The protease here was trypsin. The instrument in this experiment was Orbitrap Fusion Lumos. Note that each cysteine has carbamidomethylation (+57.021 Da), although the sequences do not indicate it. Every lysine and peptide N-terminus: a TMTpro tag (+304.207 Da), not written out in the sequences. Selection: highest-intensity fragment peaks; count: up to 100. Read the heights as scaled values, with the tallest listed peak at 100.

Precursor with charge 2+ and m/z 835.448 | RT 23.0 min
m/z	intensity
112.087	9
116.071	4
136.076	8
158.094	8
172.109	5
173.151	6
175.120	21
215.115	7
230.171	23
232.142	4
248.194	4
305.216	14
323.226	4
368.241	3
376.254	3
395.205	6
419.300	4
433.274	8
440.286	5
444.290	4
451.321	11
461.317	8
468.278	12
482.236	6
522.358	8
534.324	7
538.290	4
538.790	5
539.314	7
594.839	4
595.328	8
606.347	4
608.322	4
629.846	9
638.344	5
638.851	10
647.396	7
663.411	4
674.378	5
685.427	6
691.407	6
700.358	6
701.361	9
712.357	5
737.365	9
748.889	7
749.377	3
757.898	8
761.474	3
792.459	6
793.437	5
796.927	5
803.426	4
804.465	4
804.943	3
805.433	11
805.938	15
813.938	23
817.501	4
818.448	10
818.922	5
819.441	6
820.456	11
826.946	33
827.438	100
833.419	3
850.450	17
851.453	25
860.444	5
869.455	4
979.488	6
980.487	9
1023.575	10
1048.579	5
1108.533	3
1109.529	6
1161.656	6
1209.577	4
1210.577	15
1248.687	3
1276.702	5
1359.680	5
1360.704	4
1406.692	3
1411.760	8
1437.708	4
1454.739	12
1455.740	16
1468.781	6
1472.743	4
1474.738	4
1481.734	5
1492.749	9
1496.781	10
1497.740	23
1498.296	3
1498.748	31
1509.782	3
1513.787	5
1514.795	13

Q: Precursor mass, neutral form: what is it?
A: Multiplying (m/z − 1.00728) by 2 gives a neutral mass of 1668.881 Da.

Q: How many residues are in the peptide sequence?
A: It contains 12 residues.

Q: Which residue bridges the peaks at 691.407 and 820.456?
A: Observed difference: 129.049. Matching residue: glutamate (E). Residue mass: 129.043.

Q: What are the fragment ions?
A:
y1: 175.120
y2: 232.142
y3: 395.205
y4: 482.236
y5: 595.328
y8: 850.450
y9: 979.488
y10: 1108.533
y11: 1209.577
b1: 461.317
b3: 691.407
b4: 820.456
b7(2+): 538.290
b8(2+): 594.839
b9(2+): 638.344
y1-17: 158.094
y2-17: 215.115
y8-17: 833.419
b3-17: 674.378
b4-17: 803.426
b5-17: 860.444
b9-17(2+): 629.846
a3: 663.411
a4: 792.459
precursor-17(2+): 826.946
imm(R-17): 112.087
imm(Y): 136.076
cleaved tag: 305.216

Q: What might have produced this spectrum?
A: RTEEGPTLSYGR - 99%

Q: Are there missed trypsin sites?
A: Uncut after R1; total 1.

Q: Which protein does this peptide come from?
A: Matrin-3 (Matr3, Q8K310), residues 149 to 160; the same sequence is also encoded elsewhere (other genes: 1).

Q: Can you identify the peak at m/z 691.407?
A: Ion: b3. m/z: 691.407. Corresponds to the first 3 residues (RTE), charge 1+.